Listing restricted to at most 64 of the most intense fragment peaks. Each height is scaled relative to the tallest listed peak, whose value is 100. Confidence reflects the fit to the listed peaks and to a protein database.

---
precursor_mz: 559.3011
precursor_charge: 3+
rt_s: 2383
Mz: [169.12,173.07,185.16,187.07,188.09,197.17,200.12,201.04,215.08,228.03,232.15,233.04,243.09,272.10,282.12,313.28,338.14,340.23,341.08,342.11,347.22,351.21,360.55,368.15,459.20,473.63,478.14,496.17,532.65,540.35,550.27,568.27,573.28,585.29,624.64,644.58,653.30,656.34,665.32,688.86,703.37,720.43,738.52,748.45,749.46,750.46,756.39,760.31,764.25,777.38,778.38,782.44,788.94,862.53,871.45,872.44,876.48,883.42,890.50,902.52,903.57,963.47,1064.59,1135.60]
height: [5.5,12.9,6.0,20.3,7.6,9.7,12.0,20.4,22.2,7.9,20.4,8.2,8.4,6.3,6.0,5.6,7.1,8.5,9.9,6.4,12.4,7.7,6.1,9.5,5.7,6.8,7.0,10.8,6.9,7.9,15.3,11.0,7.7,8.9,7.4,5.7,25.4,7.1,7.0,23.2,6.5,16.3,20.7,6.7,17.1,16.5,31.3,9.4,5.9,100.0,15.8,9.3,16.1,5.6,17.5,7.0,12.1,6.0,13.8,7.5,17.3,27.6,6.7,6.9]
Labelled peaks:
mz,ion
173.07,a2
185.16,y1
201.04,b2
282.12,b3-H2O
532.65,y9²⁺
568.27,y10²⁺
653.30,y12²⁺
688.86,y13²⁺
738.52,y14²⁺
756.39,y6
788.94,y15²⁺
871.45,y7
872.44,y7+i
902.52,b10-H2O
1064.59,y9
1135.60,y10
Candidates, best first:
1. VTVAGLAGK[Label:13C(6)15N(2)]DPVQC[Carbamidomethyl]SR[Label:13C(6)15N(4)] (0.99)
Molecular formula: C57[13C]12H120N16[15N]6O23S | Mass error: -1.6 ppm | Share of listed intensity explained: 28% | Cleavages seen: 9 of 15 | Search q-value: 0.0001 | Protein's organism: Homo sapiens | Order not fixed by the main ion series: G5-L6, G8-K9, P11-S15

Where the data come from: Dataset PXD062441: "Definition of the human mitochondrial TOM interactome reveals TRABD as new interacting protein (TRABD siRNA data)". Organism of origin: Homo sapiens. Sample conditions: strain: HEK293 Flp-In T-REx; material: whole cell lysate; medium: SILAC DMEM high glucose with 10% dialyzed FBS; time: 72 h after siRNA transfection; silac mix: TRABD siRNA versus non-targeting siRNA. Proteolysis: trypsin. Mass spectrometer: Orbitrap Ascend. Fragmentation method: HCD. Low-resolution MS/MS; allow 0.5 m/z on fragment masses.